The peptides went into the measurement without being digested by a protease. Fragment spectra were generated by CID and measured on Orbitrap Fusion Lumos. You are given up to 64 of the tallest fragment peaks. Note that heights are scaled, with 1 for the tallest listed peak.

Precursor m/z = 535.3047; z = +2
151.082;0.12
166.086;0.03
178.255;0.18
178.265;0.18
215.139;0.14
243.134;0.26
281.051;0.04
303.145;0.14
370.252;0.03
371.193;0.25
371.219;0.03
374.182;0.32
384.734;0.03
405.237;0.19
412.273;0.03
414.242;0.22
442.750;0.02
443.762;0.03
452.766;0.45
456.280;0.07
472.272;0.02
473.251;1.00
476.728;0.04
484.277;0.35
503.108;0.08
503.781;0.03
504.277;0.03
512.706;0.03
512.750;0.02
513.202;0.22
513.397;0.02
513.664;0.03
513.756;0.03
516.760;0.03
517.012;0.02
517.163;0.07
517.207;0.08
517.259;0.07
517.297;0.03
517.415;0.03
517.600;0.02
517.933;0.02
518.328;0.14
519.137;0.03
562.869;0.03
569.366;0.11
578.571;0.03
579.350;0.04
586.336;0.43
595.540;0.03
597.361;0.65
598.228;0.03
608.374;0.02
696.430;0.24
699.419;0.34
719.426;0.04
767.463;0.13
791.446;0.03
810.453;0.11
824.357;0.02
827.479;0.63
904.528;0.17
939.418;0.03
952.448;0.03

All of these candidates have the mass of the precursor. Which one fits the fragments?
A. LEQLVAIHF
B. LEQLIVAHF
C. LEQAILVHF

Best fit: B
The b and y ion matches total 12 for A, 16 for B and 10 for C.

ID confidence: firm, 99%
Labelled peaks: 166.086 [y1]; 215.139 [a2]; 243.134 [b2]; 303.145 [y2]; 371.193 [b3]; 374.182 [y3]; 414.242 [y7²⁺]; 443.762 [b8-H2O²⁺]; 452.766 [b8²⁺]; 456.280 [a4]; 473.251 [y4]; 484.277 [b4]; 569.366 [a5]; 579.350 [b5-H2O]; 586.336 [y5]; 597.361 [b5]; 696.430 [b6]; 699.419 [y6]; 767.463 [b7]; 810.453 [y7-NH3]; 827.479 [y7]; 904.528 [b8]